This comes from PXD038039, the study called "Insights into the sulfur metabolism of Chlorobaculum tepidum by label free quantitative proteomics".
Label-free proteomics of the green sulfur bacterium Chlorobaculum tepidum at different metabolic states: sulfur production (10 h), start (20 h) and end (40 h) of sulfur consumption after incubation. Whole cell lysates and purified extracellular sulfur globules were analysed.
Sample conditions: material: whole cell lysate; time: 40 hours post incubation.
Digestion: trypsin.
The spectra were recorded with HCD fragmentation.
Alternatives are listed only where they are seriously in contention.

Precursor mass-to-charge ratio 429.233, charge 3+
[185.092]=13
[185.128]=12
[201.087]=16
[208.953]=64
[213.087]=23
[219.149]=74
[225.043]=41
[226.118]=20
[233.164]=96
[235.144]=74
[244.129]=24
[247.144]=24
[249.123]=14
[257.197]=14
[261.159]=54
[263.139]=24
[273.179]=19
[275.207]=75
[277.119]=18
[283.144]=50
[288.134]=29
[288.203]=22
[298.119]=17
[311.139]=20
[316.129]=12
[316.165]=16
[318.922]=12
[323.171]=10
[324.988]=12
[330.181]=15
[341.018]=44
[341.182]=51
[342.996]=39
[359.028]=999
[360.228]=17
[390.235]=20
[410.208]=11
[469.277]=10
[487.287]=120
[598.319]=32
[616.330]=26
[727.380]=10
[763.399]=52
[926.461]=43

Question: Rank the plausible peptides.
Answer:
* LFVYFEPDKK - almost certain

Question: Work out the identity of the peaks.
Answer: 233.164 a(2), 235.144 y(4)-H2O++, 257.197 y(2)-H2O, 261.159 b(2), 275.207 y(2), 341.182 int. PDK, 360.228 b(3), 390.235 y(3), 410.208 int. FVY, 469.277 y(4)-H2O, 487.287 y(4), 598.319 y(5)-H2O, 616.330 y(5), 763.399 y(6), 926.461 y(7)

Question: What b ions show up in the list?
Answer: b2 and b3.